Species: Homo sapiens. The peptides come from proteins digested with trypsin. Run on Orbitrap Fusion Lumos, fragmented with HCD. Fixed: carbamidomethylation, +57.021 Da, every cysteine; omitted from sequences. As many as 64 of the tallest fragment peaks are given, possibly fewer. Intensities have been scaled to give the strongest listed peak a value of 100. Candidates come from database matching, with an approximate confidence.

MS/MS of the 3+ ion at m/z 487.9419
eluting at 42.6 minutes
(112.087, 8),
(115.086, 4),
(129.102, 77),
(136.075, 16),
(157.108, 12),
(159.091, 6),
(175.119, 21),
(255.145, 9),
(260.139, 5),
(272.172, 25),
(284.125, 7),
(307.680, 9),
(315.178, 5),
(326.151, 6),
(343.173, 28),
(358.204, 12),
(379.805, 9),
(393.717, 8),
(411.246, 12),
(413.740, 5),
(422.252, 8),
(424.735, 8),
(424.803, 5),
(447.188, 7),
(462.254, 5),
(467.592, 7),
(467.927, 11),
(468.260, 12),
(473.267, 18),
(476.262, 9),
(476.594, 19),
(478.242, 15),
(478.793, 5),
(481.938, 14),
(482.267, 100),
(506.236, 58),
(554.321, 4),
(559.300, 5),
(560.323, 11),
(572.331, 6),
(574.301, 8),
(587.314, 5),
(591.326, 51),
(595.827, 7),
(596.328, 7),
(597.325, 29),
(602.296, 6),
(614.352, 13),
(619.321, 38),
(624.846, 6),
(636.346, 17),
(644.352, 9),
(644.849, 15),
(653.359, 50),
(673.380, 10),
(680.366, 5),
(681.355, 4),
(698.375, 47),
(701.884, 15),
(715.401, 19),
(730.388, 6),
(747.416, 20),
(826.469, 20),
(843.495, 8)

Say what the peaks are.
175.119 y1 +R | 272.172 y2 +P | 614.352 y4 +WR | 307.680 y4^2 | 715.401 y5 +T | 358.204 y5^2 | 843.495 y6 +K | 422.252 y6^2 | 478.793 y7^2 +I | 560.323 y8^2 +Y | 624.846 y9^2 +E | 653.359 y10^2 +G | 343.173 b3 +RGE | 506.236 b4 +Y | 619.321 b5 +I | 747.416 b6 +K | 424.735 b7^2 +T | 595.827 b9^2 +WR | 644.352 b10^2 +P | 157.108 y1-H2O | 255.145 y2-NH3 | 411.246 y3-NH3 | 597.325 y4-NH3 | 698.375 y5-NH3 | 826.469 y6-NH3 | 413.740 y6-NH3^2 | 644.849 y10-NH3^2 | 602.296 b5-NH3 | 730.388 b6-NH3 | 587.314 b9-NH3^2 | 315.178 a3 | 478.242 a4 | 591.326 a5 | 481.938 parent-H2O^3 | 482.267 parent-NH3^3 | 572.331 int KTWR | 112.087 imm. R-NH3 | 136.075 imm. Y | 159.091 imm. W | 596.328 b9^2 iso1

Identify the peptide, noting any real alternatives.
RGEYIKTWRPR 99%

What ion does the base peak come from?
The peak at m/z 482.267 comes from parent-NH3^3, that is, the whole peptide after loss of ammonia.

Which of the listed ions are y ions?
y1, y2, y4, y5, y6, y7, y8, y9 and y10.

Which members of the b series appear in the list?
b3, b4, b5, b6, b7, b9 and b10.

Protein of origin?
RAC-beta serine/threonine-protein kinase (AKT2, P31751), residues 15 to 25 (shared; other genes: 1).